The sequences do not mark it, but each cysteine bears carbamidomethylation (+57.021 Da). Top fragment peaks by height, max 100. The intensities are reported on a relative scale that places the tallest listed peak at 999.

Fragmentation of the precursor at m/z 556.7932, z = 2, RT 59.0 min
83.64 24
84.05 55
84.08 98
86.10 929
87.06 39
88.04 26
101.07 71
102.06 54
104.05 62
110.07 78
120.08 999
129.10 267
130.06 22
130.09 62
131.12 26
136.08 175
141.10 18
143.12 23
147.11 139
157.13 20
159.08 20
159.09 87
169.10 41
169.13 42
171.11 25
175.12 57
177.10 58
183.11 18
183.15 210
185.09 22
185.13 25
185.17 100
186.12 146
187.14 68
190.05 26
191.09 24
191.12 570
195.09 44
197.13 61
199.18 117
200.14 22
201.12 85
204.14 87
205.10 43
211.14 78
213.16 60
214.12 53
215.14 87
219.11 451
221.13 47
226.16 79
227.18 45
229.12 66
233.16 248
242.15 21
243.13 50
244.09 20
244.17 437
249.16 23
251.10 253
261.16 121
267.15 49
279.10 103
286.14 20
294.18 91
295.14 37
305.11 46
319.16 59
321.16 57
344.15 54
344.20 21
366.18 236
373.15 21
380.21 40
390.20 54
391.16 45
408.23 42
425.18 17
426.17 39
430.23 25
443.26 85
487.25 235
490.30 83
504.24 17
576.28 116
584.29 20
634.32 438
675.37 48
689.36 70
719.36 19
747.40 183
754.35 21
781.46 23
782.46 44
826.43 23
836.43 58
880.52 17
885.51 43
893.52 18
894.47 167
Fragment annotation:
147.11 y1
244.17 y2
430.23 y4
487.25 y5
634.32 y6
747.40 y7
894.47 y8
219.11 b2
366.18 b3
129.10 y1-H2O
130.09 y1-NH3
226.16 y2-H2O
191.12 a2
177.10 internal-FG-CO
205.10 internal-FG
233.16 internal-FL-CO
244.09 internal-GGE
261.16 internal-FL
267.15 internal-FF-CO
295.14 internal-FF
408.23 internal-FFL
84.05 imm(E-H2O)
84.08 imm(K-NH3)
86.10 imm(L/I)
102.06 imm(E)
120.08 imm(F)
Top hit: AFFLFGGEPK
Confidence: 99%
Could also be: none
Modified residues: none; Cleavages seen: 7 of 9; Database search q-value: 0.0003; Protein: Nuclear pore complex protein Nup155 (PSYICH_LOCUS5869, A0A9P0CU75); Protein positions: 555-564; Organism: Psylliodes chrysocephalus

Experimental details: Sample: Psylliodes chrysocephalus. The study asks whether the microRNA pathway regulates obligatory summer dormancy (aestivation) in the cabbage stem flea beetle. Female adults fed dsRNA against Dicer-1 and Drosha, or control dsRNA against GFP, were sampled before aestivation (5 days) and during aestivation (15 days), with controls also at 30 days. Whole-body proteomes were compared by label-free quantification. Sample details: material: whole body, adult females (pool of 4). Digestion enzyme: trypsin. The spectra come from Q Exactive, and fragmentation was by HCD.